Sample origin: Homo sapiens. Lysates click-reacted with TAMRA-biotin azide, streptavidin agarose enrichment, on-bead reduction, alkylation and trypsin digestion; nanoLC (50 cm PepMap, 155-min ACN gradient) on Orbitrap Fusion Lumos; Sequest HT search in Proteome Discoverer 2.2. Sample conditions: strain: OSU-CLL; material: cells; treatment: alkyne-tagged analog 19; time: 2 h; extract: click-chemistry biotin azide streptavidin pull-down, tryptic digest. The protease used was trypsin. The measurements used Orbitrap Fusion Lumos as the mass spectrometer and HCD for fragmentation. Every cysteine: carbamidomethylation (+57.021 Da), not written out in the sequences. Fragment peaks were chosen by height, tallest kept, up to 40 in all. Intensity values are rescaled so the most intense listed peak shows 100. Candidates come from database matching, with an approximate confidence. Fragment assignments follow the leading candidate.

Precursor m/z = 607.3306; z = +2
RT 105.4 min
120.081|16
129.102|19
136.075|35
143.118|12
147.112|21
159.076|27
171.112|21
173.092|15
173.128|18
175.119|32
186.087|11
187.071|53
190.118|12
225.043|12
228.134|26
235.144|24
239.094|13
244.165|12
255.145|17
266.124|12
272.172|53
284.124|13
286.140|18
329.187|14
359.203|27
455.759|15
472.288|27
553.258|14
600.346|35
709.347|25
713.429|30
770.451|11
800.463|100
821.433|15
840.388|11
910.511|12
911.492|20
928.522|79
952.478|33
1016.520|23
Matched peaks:
y1: 175.119
y2: 272.172
y3: 359.203
y4: 472.288
y5: 600.346
y6: 713.429
y7: 800.463
y8: 928.522
b2: 187.071
b3: 286.140
y2-NH3: 255.145
y8-H2O: 910.511
y8-NH3: 911.492
y8-H2O(2+): 455.759
a2: 159.076
int(AV-CO): 143.118
int(AV): 171.112
int(VQ): 228.134
Putative peptide: DAVQSLQLSPR - confident
PTMs: none | Molecular formula: C51H88N16O18 | Calculated monoisotopic mass: 1212.6463 Da | Error: +0.3 ppm | Backbone bonds with an ion: 9 of 10